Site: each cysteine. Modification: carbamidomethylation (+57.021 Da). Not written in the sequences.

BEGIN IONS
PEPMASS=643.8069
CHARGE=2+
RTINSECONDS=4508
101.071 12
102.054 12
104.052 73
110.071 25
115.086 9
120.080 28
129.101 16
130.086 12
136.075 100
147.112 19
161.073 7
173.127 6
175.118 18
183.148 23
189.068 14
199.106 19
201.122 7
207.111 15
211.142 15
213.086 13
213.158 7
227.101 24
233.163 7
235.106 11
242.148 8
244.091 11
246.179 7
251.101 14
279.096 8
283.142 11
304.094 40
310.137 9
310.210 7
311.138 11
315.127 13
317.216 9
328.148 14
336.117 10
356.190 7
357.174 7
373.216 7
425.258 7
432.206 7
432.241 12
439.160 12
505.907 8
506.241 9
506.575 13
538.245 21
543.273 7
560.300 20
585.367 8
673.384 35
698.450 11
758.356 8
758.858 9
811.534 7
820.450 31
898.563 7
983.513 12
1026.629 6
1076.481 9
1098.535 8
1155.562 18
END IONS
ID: MGDYFLQDAVK
Certainty: confident, 99%
Other candidates: none close
PTMs: none
Calculated monoisotopic mass: 1285.6013 Da
Bonds covered: 10 of 10
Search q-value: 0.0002
Labelled peaks:
101.071 → imm Q
104.052 → imm M
120.080 → imm F
129.101 → y1-H2O
130.086 → y1-NH3
136.075 → imm Y
147.112 → y1
161.073 → a2
189.068 → b2
242.148 → internal-LQ
244.091 → internal-QD
246.179 → y2
251.101 → internal-DY-CO
279.096 → internal-DY
283.142 → internal-YF-CO
304.094 → b3
311.138 → internal-YF
315.127 → internal-QDA
317.216 → y3
336.117 → internal-GDY
357.174 → internal-LQD
432.241 → y4
543.273 → y5-NH3
560.300 → y5
673.384 → y6
820.450 → y7
983.513 → y8
1098.535 → y9
1155.562 → y10

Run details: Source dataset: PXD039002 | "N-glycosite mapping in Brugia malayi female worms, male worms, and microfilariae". Organism of origin: Brugia malayi. Conditions of this sample: material: whole worms; time: adult female; treatment: PNGase F deglycosylation in 18O water; extract: total tryptic peptides (no enrichment). Proteins were subjected to digestion with trypsin. Recorded with HCD fragmentation (instrument: Q Exactive).